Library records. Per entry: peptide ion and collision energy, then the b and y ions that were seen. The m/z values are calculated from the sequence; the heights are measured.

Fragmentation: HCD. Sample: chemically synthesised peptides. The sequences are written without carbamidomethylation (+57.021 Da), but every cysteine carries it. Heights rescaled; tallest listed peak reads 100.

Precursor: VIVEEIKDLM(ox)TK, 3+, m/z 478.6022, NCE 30
mz=147.113 int=30 [y1]
mz=213.160 int=23 [b2]
mz=497.268 int=8 [y8^2]
mz=508.280 int=7 [y4]
mz=561.789 int=18 [y9^2]
mz=611.323 int=100 [y10^2]
mz=623.307 int=11 [y5]
mz=667.865 int=34 [y11^2]
mz=751.402 int=11 [y6]
mz=864.486 int=6 [y7]
mz=993.529 int=7 [y8]
mz=1122.571 int=6 [y9]

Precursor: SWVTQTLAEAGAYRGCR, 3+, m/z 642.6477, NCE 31
mz=175.119 int=14 [y1]
mz=274.119 int=89 [b2]
mz=373.187 int=7 [b3]
mz=455.719 int=10 [y8^2]
mz=474.235 int=3 [b4]
mz=520.241 int=4 [y9^2]
mz=555.759 int=13 [y10^2]
mz=612.301 int=18 [y11^2]
mz=662.825 int=40 [y12^2]
mz=726.854 int=32 [y13^2]
mz=777.378 int=100 [y14^2]
mz=782.373 int=2 [y6]
mz=826.912 int=89 [y15^2]
mz=910.431 int=3 [y8]

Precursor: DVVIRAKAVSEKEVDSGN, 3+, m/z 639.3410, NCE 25
mz=133.061 int=75 [y1]
mz=190.082 int=23 [y2]
mz=215.103 int=37 [b2]
mz=277.114 int=18 [y3]
mz=314.171 int=11 [b3]
mz=391.748 int=2 [b7^2]
mz=392.141 int=12 [y4]
mz=427.266 int=17 [b8^2]
mz=476.801 int=16 [b9^2]
mz=491.210 int=3 [y5]
mz=520.317 int=4 [b10^2]
mz=532.249 int=2 [y10^2]
mz=567.767 int=2 [y11^2]
mz=584.838 int=4 [b11^2]
mz=648.885 int=10 [b12^2]
mz=654.393 int=3 [b6]
mz=713.407 int=15 [b13^2]
mz=745.384 int=4 [y14^2]
mz=748.347 int=8 [y7]
mz=762.941 int=35 [b14^2]
mz=782.488 int=16 [b7]
mz=801.926 int=22 [y15^2]
mz=820.454 int=52 [b15^2]
mz=851.460 int=60 [y16^2]
mz=853.525 int=7 [b8]
mz=863.970 int=38 [b16^2]
mz=877.390 int=6 [y8]
mz=892.481 int=100 [b17^2]
mz=952.594 int=4 [b9]
mz=964.422 int=27 [y9]
mz=1063.490 int=6 [y10]
mz=1134.527 int=3 [y11]

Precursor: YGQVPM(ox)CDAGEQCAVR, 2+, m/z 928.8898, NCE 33
mz=175.119 int=9 [y1]
mz=221.092 int=10 [b2]
mz=274.187 int=2 [y2]
mz=345.224 int=3 [y3]
mz=349.151 int=100 [b3]
mz=448.219 int=12 [b4]
mz=505.255 int=6 [y4]
mz=545.272 int=1 [b5]
mz=583.240 int=1 [y10^2]
mz=633.314 int=9 [y5]
mz=656.758 int=3 [y11^2]
mz=705.284 int=62 [y12^2]
mz=754.818 int=6 [y13^2]
mz=762.356 int=3 [y6]
mz=819.378 int=14 [y7]
mz=890.415 int=24 [y8]
mz=1005.442 int=10 [y9]
mz=1165.472 int=19 [y10]
mz=1312.508 int=3 [y11]
mz=1409.561 int=47 [y12]
mz=1508.629 int=1 [y13]

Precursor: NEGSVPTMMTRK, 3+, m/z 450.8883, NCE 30
mz=147.113 int=4 [y1]
mz=202.634 int=1 [y3^2]
mz=244.093 int=9 [b2]
mz=268.155 int=2 [y4^2]
mz=301.114 int=1 [b3]
mz=303.214 int=1 [y2]
mz=333.675 int=3 [y5^2]
mz=384.199 int=4 [y6^2]
mz=388.146 int=1 [b4]
mz=404.262 int=10 [y3]
mz=432.725 int=100 [y7^2]
mz=482.259 int=7 [y8^2]
mz=487.215 int=1 [b5]
mz=525.775 int=1 [y9^2]
mz=535.302 int=23 [y4]
mz=554.286 int=7 [y10^2]
mz=618.807 int=1 [y11^2]
mz=666.343 int=25 [y5]
mz=767.390 int=17 [y6]
mz=864.443 int=41 [y7]
mz=963.511 int=1 [y8]

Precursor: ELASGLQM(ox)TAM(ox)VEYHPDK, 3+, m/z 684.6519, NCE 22
mz=243.134 int=19 [b2]
mz=314.171 int=3 [b3]
mz=359.193 int=10 [y3]
mz=394.682 int=2 [y6^2]
mz=444.217 int=2 [y7^2]
mz=496.251 int=2 [y4]
mz=517.734 int=2 [y8^2]
mz=603.777 int=4 [y10^2]
mz=659.315 int=2 [y5]
mz=677.294 int=18 [y11^2]
mz=741.324 int=35 [y12^2]
mz=788.357 int=5 [y6]
mz=797.866 int=18 [y13^2]
mz=826.376 int=89 [y14^2]
mz=869.892 int=76 [y15^2]
mz=887.426 int=5 [y7]
mz=905.411 int=100 [y16^2]
mz=1034.461 int=7 [y8]

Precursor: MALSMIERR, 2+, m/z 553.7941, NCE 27
mz=175.119 int=56 [y1]
mz=203.085 int=52 [b2]
mz=316.169 int=17 [b3]
mz=331.220 int=100 [y2]
mz=352.697 int=3 [y5^2]
mz=396.213 int=13 [y6^2]
mz=403.201 int=12 [b4]
mz=452.755 int=30 [y7^2]
mz=460.263 int=6 [y3]
mz=488.274 int=16 [y8^2]
mz=534.241 int=9 [b5]
mz=573.347 int=9 [y4]
mz=647.326 int=8 [b6]
mz=704.387 int=8 [y5]
mz=776.368 int=19 [b7]
mz=791.419 int=17 [y6]
mz=932.469 int=26 [b8]

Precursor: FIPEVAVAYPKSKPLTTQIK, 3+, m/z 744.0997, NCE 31
mz=147.113 int=11 [y1]
mz=260.197 int=3 [y2]
mz=261.160 int=20 [b2]
mz=358.213 int=2 [b3]
mz=388.255 int=3 [y3]
mz=400.747 int=7 [y7^2]
mz=489.303 int=3 [y4]
mz=586.324 int=3 [b5]
mz=590.351 int=4 [y5]
mz=620.885 int=24 [y11^2]
mz=702.417 int=18 [y12^2]
mz=737.935 int=22 [y13^2]
mz=787.469 int=21 [y14^2]
mz=800.488 int=30 [y7]
mz=822.988 int=42 [y15^2]
mz=872.522 int=48 [y16^2]
mz=937.043 int=25 [y17^2]
mz=985.570 int=100 [y18^2]
mz=986.051 int=96 [b18^2]
mz=1015.615 int=10 [y9]
mz=1215.677 int=2 [b11]
mz=1240.762 int=28 [y11]
mz=1403.826 int=7 [y12]
mz=1474.863 int=7 [y13]

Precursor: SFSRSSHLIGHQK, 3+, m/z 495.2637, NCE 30
mz=147.113 int=61 [y1]
mz=235.108 int=10 [b2]
mz=275.171 int=12 [y2]
mz=395.186 int=100 [b7^2]
mz=451.728 int=46 [b8^2]
mz=469.252 int=45 [y4]
mz=582.336 int=58 [y5]
mz=605.310 int=14 [b11^2]
mz=625.342 int=35 [y11^2]
mz=669.339 int=18 [b12^2]
mz=695.420 int=40 [y6]
mz=789.364 int=48 [b7]
mz=1015.532 int=18 [b9]
mz=1072.553 int=13 [b10]